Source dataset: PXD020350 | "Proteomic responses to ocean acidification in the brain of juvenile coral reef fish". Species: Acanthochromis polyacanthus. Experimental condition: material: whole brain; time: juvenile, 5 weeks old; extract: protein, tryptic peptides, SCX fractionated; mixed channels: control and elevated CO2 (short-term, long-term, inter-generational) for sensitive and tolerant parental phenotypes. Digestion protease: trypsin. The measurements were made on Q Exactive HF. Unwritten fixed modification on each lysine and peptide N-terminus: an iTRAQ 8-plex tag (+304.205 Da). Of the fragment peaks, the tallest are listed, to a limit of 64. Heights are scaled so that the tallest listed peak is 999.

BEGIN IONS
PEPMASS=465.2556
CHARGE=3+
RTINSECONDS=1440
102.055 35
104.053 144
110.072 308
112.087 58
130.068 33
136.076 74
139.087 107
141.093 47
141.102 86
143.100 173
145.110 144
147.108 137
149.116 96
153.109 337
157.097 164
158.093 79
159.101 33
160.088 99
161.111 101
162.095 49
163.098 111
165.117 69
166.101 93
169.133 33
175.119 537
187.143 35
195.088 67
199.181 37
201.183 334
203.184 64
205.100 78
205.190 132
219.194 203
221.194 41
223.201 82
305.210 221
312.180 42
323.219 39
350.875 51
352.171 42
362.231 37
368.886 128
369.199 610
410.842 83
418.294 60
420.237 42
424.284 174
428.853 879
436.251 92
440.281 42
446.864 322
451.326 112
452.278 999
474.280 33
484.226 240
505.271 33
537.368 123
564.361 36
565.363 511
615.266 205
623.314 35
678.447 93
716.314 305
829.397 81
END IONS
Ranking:
  FLLTMDGHR: 99%
Chemical formula: C55[13C]7H100N17[15N]O16S | Mass error: -2.9 ppm | Matched intensity: 49% | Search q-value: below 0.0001 | Source protein: 26S proteasome non-ATPase regulatory subunit 6 (A0A3Q1HBB2) | Position in protein: 24-32 | Taxon: Acanthochromis polyacanthus | Residues the ladder does not order: none
Annotated peaks: 175.12 is y1, 312.18 is y2, 369.20 is y3, 484.23 is y4, 615.27 is y5, 716.31 is y6, 829.40 is y7, 452.28 is b1, 565.36 is b2, 678.45 is b3, 158.09 is y1-NH3, 352.17 is y3-NH3, 424.28 is a1, 537.37 is a2, 195.09 is int(GH), 104.05 is immonium M, 110.07 is immonium H, 112.09 is immonium R-NH3, 305.21 is intact tag